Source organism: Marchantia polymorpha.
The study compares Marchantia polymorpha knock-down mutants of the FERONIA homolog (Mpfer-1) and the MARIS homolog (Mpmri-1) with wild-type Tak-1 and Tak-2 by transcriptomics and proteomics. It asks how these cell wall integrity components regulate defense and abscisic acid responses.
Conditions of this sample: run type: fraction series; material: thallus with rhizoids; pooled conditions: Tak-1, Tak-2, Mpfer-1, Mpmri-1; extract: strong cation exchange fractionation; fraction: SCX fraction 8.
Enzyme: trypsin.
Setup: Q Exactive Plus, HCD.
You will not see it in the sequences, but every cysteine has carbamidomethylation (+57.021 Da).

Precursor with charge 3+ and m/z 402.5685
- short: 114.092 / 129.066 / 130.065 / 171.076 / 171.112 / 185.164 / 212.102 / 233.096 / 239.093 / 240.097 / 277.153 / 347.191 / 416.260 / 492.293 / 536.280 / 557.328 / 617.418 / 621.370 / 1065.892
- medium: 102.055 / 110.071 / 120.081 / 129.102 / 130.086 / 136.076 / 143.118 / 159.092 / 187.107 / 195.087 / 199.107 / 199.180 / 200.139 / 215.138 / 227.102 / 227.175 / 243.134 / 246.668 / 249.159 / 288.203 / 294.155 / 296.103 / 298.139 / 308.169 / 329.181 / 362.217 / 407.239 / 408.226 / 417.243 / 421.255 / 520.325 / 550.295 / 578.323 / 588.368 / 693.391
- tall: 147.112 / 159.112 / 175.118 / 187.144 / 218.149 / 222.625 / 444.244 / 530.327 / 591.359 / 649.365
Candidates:
1. VGHLLELPEAK | 99%
Share of listed intensity explained: 39%; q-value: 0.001; Observed mass: 1204.684 Da
Annotation: 102.055: immonium E, 110.071: immonium H, 129.102: a(2), 130.086: y(1)-NH3, 147.112: y(1), 200.139: y(2)-H2O, 218.149: y(2), 222.625: y(4)^2, 294.155: b(3), 298.139: internal-PEA, 308.169: internal-GHL, 329.181: y(3)-H2O, 347.191: y(3), 407.239: b(4), 421.255: internal-GHLL, 444.244: y(4), 520.325: b(5), 557.328: y(5), 621.370: a(6), 649.365: b(6)